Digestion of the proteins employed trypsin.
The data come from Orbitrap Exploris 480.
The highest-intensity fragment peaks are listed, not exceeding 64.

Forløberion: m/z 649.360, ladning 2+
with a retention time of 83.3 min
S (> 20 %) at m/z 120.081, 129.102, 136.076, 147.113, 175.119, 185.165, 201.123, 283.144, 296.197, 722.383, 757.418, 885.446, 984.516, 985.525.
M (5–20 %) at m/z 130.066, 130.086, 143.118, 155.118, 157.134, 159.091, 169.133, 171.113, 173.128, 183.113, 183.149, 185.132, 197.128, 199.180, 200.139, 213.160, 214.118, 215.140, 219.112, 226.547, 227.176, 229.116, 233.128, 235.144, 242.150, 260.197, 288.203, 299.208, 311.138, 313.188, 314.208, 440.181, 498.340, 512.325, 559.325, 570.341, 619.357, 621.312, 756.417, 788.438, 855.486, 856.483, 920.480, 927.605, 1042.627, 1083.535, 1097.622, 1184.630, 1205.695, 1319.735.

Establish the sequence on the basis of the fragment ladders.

The precursor ion (m/z 649.360, charge 2+) has a neutral mass of 1296.705 Da.

y series, read from the C-terminus, starting from water plus a proton (19.018):
y1 175.119: +156.101 = R
y2 288.203: +113.084 = L/I
y(n) 722.383: +434.180 = a gap, left open
y(n) 885.446: +163.063 = Y
y(n) 984.516: +99.070 = V
y(n) 1184.630: +200.114 = a gap (could be L/I + S, or T + V, in either order)
Between the last y ion and the whole peptide (MH+): 113.08 = L/I

The b-ion series, read from the N-terminus, with a start of 1.007 (one proton):
b2 201.123: +200.116 = a gap (could be L/I + S, or T + V, in either order)
b3 314.208: +113.085 = L/I

Joining the ladders at b 201.123 and y 1184.630: 87.03 = S

Together the steps give LSLVY[434.180 Da]LR, with each open stretch written as its mass. Any L could be I.

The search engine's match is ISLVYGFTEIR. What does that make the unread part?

434.180 Da is GFTE, whose residues add up to 434.180.
Calculated mass 1296.708 Da; observed 1296.705 Da.

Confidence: secure
Explained peaks: {"F immonium": 120.08, "Y immonium": 136.08, "a2": 173.13, "y1": 175.12, "b2-18": 183.11, "b2": 201.12, "y2": 288.20, "b3-18": 296.20, "b3": 314.21, "y6": 722.38, "y7": 885.45, "y8": 984.52, "y8 M+1": 985.53, "y10": 1184.63}
Further peaks fit a co-eluting peptide: KAVAAAINYDALIRDVLK, 3+, precursor 648.71. Ions: y1 147.11, b2 200.14, y2 260.20, b3 299.21, y9 1042.63, y10 1205.70, y11 1319.74